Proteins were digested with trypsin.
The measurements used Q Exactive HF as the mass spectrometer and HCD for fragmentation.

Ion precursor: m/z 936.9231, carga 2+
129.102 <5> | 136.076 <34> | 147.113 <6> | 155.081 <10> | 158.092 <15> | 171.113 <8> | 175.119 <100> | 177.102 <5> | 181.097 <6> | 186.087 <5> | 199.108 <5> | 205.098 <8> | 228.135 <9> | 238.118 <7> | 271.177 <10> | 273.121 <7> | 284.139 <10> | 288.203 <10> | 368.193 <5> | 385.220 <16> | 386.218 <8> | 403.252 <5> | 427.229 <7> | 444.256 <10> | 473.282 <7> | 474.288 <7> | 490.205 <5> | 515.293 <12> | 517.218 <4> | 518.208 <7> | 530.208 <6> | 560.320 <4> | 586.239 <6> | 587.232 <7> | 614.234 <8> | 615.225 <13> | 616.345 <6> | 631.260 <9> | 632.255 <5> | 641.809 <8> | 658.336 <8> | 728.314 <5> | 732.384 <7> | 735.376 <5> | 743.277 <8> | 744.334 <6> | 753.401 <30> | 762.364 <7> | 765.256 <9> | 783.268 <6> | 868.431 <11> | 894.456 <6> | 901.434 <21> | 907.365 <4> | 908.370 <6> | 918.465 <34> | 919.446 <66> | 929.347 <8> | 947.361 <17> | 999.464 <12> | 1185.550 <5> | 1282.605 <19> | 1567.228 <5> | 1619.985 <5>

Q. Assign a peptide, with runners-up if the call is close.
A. DGYGPTPWMDHTAPTAR - 99%

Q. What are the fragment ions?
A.
175.119  y1
444.256  y4
515.293  y5
616.345  y6
753.401  y7
868.431  y8
999.464  y9
1185.550  y10
1282.605  y11
641.809  y11(2+)
158.092  y1-NH3
427.229  y4-NH3
530.208  int PWMD
728.314  int PTPWMD
136.076  immonium Y

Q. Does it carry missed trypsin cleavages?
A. Zero.

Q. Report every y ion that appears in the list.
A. y1, y4, y5, y6, y7, y8, y9, y10 and y11.

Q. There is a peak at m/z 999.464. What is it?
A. At m/z 999.464: y9, corresponding to the last 9 residues (MDHTAPTAR), charge 1+.